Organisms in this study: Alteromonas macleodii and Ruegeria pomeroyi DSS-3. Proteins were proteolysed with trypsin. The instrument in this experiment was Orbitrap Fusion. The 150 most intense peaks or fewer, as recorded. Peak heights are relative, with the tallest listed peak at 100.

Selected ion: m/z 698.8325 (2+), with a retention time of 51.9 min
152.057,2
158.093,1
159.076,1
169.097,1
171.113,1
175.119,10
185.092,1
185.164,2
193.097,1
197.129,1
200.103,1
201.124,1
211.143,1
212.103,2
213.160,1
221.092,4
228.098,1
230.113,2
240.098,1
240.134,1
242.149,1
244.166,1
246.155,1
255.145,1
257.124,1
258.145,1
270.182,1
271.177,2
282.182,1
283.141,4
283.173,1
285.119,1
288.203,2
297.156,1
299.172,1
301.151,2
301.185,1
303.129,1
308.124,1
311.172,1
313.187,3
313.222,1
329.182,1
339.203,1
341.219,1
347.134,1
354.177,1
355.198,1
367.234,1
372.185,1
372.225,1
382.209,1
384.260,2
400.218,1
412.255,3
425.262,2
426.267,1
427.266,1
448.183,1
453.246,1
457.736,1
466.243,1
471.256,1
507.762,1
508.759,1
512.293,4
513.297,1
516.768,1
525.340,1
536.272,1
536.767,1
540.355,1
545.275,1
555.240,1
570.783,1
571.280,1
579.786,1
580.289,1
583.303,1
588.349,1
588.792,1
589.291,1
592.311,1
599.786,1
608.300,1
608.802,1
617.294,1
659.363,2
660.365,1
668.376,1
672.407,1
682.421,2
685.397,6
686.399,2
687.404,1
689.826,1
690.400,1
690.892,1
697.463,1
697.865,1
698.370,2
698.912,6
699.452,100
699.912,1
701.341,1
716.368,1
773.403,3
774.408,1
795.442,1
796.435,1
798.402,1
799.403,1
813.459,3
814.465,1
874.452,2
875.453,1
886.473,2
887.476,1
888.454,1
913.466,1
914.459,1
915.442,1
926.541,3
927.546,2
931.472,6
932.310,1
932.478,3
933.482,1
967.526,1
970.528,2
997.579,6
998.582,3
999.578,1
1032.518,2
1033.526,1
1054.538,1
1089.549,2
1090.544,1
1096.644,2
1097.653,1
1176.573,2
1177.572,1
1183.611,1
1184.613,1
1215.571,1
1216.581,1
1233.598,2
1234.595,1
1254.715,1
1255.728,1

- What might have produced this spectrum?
  YGSGTGTNFSHLR
Match probability: 0.99
Lower-ranked matches: none close

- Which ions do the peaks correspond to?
  y1: 175.119
y8: 931.472
y4: 512.293
b2: 221.092
y8 isotope: 932.478
y6: 773.403
y9: 1032.518
y2: 288.203
y7: 874.452
y5: 659.363
y10: 1089.549
y2-NH3: 271.177
y3: 425.262
y12: 1233.598
y11: 1176.573
y6 isotope: 774.408
a2: 193.097
y10 isotope: 1090.544
y9 isotope: 1033.526
y12 isotope: 1234.595
y11 isotope: 1177.572
y11 2+: 588.792
y10-H2O 2+: 536.272
y7 isotope: 875.453
y5 isotope: 660.365
y4 isotope: 513.297
y12-H2O 2+ isotope: 608.802
precursor-H2O 2+: 689.826
y12-H2O 2+: 608.300
y10 2+: 545.275
y1-NH3: 158.093
internal GT: 159.076
y9-H2O 2+: 507.762
y11-H2O 2+: 579.786
y8 2+: 466.243
b5-H2O: 448.183
y8 2nd isotope: 933.482
y10-NH3 2+: 536.767
b3: 308.124
y12-NH3: 1216.581
y11 2+ isotope: 589.291
b11 2+: 555.240
y8-H2O: 913.466
y3 isotope: 426.267
y11-H2O 2+ isotope: 580.289
internal GSGT: 303.129
b4-H2O: 347.134
y9 2+: 516.768

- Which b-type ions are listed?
  b2, b3 and b11.

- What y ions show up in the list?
  y1, y2, y3, y4, y5, y6, y7, y8, y9, y10, y11 and y12.